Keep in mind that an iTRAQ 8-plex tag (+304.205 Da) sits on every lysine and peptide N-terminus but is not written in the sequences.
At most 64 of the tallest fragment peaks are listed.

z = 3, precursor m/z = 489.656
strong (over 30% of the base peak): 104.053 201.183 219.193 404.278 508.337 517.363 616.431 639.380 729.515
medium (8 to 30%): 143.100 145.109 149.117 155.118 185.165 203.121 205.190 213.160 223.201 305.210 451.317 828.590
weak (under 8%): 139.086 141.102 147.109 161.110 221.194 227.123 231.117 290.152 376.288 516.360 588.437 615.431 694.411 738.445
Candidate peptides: {"VLVLVMGK": 0.99}
Modified residues: only the fixed ones | Calculated monoisotopic mass: 1465.9516 Da | Intensity explained: 75% | Residues the ladder does not order: none
Peaks accounted for:
ion	m/z
b3	616.43
y2	508.34
b2	517.36
b4	729.52
M immonium	104.05
b1	404.28
y3	639.38
y1	451.32
intact tag	305.21
int(LV-CO)	185.17
int(LV)	213.16
int(VM-CO)	203.12
b5	828.59
a3	588.44
y4	738.45
int(VM)	231.12
a1	376.29

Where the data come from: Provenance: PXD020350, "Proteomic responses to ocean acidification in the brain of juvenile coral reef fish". This sample is of Acanthochromis polyacanthus origin. Sample details: material: whole brain; time: juvenile, 5 weeks old; extract: protein, tryptic peptides, SCX fractionated; mixed channels: control and elevated CO2 (short-term, long-term, inter-generational) for sensitive and tolerant parental phenotypes. The protein sample was treated with trypsin for digestion. The experiment used Q Exactive HF as its mass spectrometer.